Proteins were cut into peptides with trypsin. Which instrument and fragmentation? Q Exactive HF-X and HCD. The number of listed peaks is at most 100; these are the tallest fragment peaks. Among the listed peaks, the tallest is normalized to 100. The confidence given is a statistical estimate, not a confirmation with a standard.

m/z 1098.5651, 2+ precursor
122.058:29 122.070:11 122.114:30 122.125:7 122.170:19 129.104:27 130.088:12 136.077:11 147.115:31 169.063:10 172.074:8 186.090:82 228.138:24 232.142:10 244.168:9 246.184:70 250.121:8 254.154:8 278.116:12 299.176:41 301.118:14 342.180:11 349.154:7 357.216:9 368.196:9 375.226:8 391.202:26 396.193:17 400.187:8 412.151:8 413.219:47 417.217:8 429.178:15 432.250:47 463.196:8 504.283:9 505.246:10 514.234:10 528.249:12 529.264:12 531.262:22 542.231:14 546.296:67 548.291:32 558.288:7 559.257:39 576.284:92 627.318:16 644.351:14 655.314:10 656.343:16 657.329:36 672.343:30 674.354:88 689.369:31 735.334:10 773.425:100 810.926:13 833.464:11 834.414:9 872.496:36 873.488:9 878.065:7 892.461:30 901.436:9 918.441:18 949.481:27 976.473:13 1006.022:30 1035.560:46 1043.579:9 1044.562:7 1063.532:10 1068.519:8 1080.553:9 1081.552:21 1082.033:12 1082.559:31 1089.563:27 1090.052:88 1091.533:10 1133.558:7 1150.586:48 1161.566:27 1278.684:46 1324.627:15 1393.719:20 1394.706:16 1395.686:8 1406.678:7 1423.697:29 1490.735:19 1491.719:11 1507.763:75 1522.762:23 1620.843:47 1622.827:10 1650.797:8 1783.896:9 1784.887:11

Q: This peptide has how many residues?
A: Length: 19 residues.

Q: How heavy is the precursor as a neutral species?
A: It is 2195.116 Da, since (m/z − 1.00728) × 2 gives that value.

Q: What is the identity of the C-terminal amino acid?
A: It is lysine (K).

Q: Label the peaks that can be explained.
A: 773.425 = y(7), 576.284 = b(5), 674.354 = y(6), 1090.052 = precursor-NH3(2+), 186.090 = b(2), 1507.763 = y(13), 246.184 = y(2), 546.296 = y(5), 1150.586 = y(10), 432.250 = y(4), 413.219 = b(4), 1620.843 = y(14), 1035.560 = y(9), 1278.684 = y(11), 299.176 = b(3), 559.257 = b(5)-NH3, 872.496 = y(8), 657.329 = y(6)-NH3, 548.291 = a(5), 147.115 = y(1), 689.369 = b(6), 892.461 = y(15)(2+), 672.343 = b(6)-NH3, 1006.022 = y(17)(2+), 1423.697 = b(12), 949.481 = y(16)(2+), 129.104 = y(1)-H2O, 1161.566 = b(10), 1089.563 = precursor-H2O(2+), 391.202 = internal LNY, 228.138 = internal NL, 1522.762 = b(13), 1393.719 = y(12), 1490.735 = y(13)-NH3, 918.441 = b(8), 396.193 = b(4)-NH3, 656.343 = y(6)-H2O, 1324.627 = b(11), 429.178 = internal QNGE, 301.118 = internal NGE, 810.926 = y(14)(2+), 529.264 = y(5)-NH3, 278.116 = internal NY, 130.088 = y(1)-NH3, 136.077 = immonium Y, 1784.887 = y(15) isotope, 342.180 = internal NLN, 505.246 = internal NLNY, 169.063 = b(2)-NH3, 357.216 = y(3)-H2O, 1783.896 = y(15), 375.226 = y(3), 172.074 = internal NG, 250.121 = internal NY-CO, 400.187 = internal NGEV, 1406.678 = b(12)-NH3, 1133.558 = y(10)-NH3

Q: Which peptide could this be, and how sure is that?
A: ANLNYINDKDYVVQNGEVK - 99%

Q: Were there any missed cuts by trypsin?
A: Count: 1. Location: after K9.

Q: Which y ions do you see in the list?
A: y1, y2, y3, y4, y5, y6, y7, y8, y9, y10, y11, y12, y13, y14, y15, y16 and y17.